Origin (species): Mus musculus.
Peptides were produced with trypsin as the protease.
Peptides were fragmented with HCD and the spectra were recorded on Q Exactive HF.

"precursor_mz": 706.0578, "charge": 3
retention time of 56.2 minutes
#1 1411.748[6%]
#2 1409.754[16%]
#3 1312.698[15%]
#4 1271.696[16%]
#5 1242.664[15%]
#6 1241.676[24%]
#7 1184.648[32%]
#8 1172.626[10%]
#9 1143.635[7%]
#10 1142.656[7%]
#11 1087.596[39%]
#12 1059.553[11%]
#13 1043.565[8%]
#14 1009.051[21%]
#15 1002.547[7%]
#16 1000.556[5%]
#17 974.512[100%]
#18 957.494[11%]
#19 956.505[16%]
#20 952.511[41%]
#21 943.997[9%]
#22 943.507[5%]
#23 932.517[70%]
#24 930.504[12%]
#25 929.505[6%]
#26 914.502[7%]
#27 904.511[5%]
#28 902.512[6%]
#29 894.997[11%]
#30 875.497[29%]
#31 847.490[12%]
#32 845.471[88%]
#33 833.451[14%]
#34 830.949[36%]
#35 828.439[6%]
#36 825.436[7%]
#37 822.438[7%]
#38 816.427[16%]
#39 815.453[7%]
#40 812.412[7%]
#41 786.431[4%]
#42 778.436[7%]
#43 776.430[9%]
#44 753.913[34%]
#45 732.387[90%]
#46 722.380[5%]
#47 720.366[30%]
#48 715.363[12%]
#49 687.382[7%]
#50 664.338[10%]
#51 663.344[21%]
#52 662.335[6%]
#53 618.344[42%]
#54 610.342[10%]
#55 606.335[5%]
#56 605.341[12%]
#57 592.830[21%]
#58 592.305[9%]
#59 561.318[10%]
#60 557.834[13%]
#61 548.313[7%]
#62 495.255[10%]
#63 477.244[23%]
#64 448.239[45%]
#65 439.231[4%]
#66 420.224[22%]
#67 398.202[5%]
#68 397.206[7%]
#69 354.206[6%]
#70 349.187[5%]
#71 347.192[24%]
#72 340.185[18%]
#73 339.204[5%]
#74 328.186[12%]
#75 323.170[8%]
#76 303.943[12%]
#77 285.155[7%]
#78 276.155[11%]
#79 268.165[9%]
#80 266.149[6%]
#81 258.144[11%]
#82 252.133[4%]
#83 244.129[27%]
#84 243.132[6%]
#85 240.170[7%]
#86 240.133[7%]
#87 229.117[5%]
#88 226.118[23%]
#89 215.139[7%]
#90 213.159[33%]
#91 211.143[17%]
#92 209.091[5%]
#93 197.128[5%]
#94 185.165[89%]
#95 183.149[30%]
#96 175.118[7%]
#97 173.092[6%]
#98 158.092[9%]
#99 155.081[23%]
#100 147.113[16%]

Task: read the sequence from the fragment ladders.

Precursor m/z 706.0578 at 3+ works out to 2115.152 Da neutral mass.

y ladder, starting at 19.018 for water plus a proton, read from the C-terminus:
y1 147.113: +128.095 = K
y2 276.155: +129.042 = E
y3 347.192: +71.037 = A
y4 448.239: +101.047 = T
y5 561.318: +113.079 = L/I
y6 618.344: +57.026 = G
y7 732.387: +114.043 = N
y8 845.471: +113.084 = L/I
y9 974.512: +129.041 = E
y10 1087.596: +113.084 = L/I
y11 1184.648: +97.052 = P
y12 1241.676: +57.028 = G
y13 1312.698: +71.022 = A
y14 1409.754: +97.056 = P
Step from the last y ion to MH+: 706.40 = a gap, not read here

Beginning at a proton (1.007), read the b ions from the N-terminus:
b2 213.159: +212.152 = a gap, perhaps L/I + V
b3 328.186: +115.027 = D
b ion 875.497: +547.311 = a gap, not read here
b ion 932.517: +57.020 = G
b ion 1142.656: +210.139 = a gap, perhaps L/I + P
b ion 1271.696: +129.040 = E

From b 328.186, y 1409.754 and the neutral mass: 379.23 = a gap, not read here

Together the steps give {212.152}D{379.23}PAGPLELNGLTAEK, with each open stretch written as its mass. I and L are not distinguished.

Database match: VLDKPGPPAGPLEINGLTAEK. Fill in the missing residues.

The gap of 212.152 is VL, calculated 212.152.
The gap of 379.23 is KPGP, calculated 379.222.
The whole peptide comes to 2115.158 Da, against 2115.152 measured.

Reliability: 99%
Fragment matches: y9 974.51 | y7 732.39 | a2 185.17 | y8 845.47 | b10 932.52 | y4 448.24 | y6 618.34 | y19²⁺ 952.51 | y10 1087.60 | y17²⁺ 830.95 | y15²⁺ 753.91 | b2 213.16 | y11 1184.65 | int. PL-CO 183.15 | b9 875.50 | int. DK 244.13 | y3 347.19 | y12 1241.68 | int. PGPPAG 477.24 | int. PAG 226.12 | int. PG 155.08 | int. PGPPA 420.22 | y20²⁺ 1009.05 | y11²⁺ 592.83 | int. PLE 340.19 | int. PL 211.14 | y9-H2O 956.51 | y14 1409.75 | y1 147.11 | b13 1271.70 | y13 1312.70 | b3 328.19 | y7-NH3 715.36 | y18²⁺ 895.00 | y9-NH3 957.49 | y2-H2O 258.14 | y2 276.16 | y5 561.32 | b5-H2O²⁺ 268.17 | y19-NH3²⁺ 944.00 | int. GPPA 323.17 | b12 1142.66 | int. LT 215.14 | y17-NH3²⁺ 822.44 | int. GPLE 397.21 | int. ING 285.16 | b10-H2O 914.50 | int. TA 173.09 | int. PPA 266.15 | y8-NH3 828.44 | int. LE 243.13 | b7²⁺ 354.21 | int. DKPG 398.20 | int. PGPP 349.19 | y19-H2O²⁺ 943.51 | int. LD 229.12 | int. AGPL 339.20 | int. LT-H2O 197.13 | int. PGP 252.13